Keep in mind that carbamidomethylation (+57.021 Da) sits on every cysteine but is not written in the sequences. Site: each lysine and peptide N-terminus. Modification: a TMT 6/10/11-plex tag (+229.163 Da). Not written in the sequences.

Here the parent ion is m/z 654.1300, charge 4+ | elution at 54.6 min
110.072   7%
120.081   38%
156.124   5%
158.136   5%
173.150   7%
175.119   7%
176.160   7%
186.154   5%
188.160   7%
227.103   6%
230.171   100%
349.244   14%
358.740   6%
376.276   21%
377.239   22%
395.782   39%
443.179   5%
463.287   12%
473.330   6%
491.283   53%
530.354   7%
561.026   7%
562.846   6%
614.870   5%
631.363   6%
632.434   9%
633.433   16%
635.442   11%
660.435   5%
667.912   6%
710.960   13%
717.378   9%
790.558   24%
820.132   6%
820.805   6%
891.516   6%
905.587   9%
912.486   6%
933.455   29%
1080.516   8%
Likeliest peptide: FNPETDFLTGKDGKK 90%
Modified residues: only the fixed ones; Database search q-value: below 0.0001; From protein: Aconitate hydratase, mitochondrial (Aco2, Q99KI0); Neutral mass: 2612.491 Da
Ions assigned: imm F at 120.081; internal PE at 227.103; tag ion at 230.171; a1 at 349.244; y1 at 376.276; b1 at 377.239; y3^2+ at 395.782; internal PETD at 443.179; a2 at 463.287; b2 at 491.283; y9^3+ at 561.026; internal TGKD at 631.363; y6^2+ at 660.435; y7^2+ at 710.960; b4 at 717.378; y3 at 790.558; y4 at 905.587; b12^2+ at 912.486; b6 at 933.455; b7 at 1080.516

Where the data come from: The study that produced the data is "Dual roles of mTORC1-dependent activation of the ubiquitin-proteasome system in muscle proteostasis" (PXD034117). The origin of the sample is Mus musculus. Experimental condition: material: skeletal muscle. Protein cleavage by trypsin. The experiment used Q Exactive HF as its mass spectrometer.